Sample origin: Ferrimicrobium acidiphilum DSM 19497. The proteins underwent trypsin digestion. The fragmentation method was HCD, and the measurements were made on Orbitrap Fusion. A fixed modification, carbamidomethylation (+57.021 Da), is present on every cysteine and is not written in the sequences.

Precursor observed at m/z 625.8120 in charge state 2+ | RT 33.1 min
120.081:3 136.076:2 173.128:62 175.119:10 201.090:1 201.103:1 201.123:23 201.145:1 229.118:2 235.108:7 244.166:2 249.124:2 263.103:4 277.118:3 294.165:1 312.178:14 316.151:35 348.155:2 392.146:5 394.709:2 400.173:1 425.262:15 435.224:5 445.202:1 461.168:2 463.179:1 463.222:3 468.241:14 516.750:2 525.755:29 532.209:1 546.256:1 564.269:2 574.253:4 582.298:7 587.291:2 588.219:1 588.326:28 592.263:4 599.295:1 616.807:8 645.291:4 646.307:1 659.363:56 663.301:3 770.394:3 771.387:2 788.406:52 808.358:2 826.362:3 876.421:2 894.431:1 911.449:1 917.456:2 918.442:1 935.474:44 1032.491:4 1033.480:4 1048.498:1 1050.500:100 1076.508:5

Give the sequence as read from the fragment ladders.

Precursor m/z 625.8120 at 2+ works out to 1249.609 Da neutral mass.

y series read C-terminus first; origin at water plus a proton (19.018):
y1 175.119: +156.101 = R
y2 312.178: +137.059 = H
y3 425.262: +113.084 = L/I
y4 588.326: +163.064 = Y
y5 659.363: +71.037 = A
y6 788.406: +129.043 = E
y7 935.474: +147.068 = F
y8 1050.500: +115.026 = D
Last y -> MH+ (whole peptide): 200.12 = possibly L/I + S, or T + V (order not shown)

With a proton (1.007) as the starting point, the b ladder from the N-terminus reads:
b2 201.123: +200.116 = possibly L/I + S, or T + V (order not shown)
b3 316.151: +115.028 = D
b4 463.222: +147.071 = F
b5 592.263: +129.041 = E
b6 663.301: +71.038 = A
b7 826.362: +163.061 = Y
b9 1076.508: +250.146 = possibly H + L/I (order not shown)
How far from the last b ion to MH+ minus water? 156.10 = R

Sequence with mass gaps: <gap 200.116>DFEAYLHR. Each L may be isoleucine.

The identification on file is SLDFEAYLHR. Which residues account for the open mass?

200.116 Da is SL, whose residues add up to 200.116.
Total: 1249.609 Da calculated, 1249.609 Da from the precursor.

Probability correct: 99%
Peak assignments:
1050.500	y8+
173.128	a2+
659.363	y5+
788.406	y6+
935.474	y7+
316.151	b3+
525.755	y8++
588.326	y4+
201.123	b2+
425.262	y3+
468.241	y7++
312.178	y2+
175.119	y1+
616.807	parent-H2O++
582.298	y9++
235.108	int AY
435.224	a4+
1076.508	b9+
392.146	int DFE
263.103	int DF
1032.491	y8-H2O+
592.263	b5+
1033.480	y8-NH3+
645.291	b6-H2O+
574.253	b5-H2O+
277.118	int FE
826.362	b7+
663.301	b6+
120.081	imm. F
770.394	y6-H2O+
463.222	b4+
564.269	a5+
516.750	y8-H2O++
808.358	b7-H2O+
771.387	y6-NH3+
394.709	y6++
348.155	int FEA
917.456	y7-H2O+
229.118	int LD
249.124	int FE-CO
136.076	imm. Y
918.442	y7-NH3+
294.165	y2-H2O+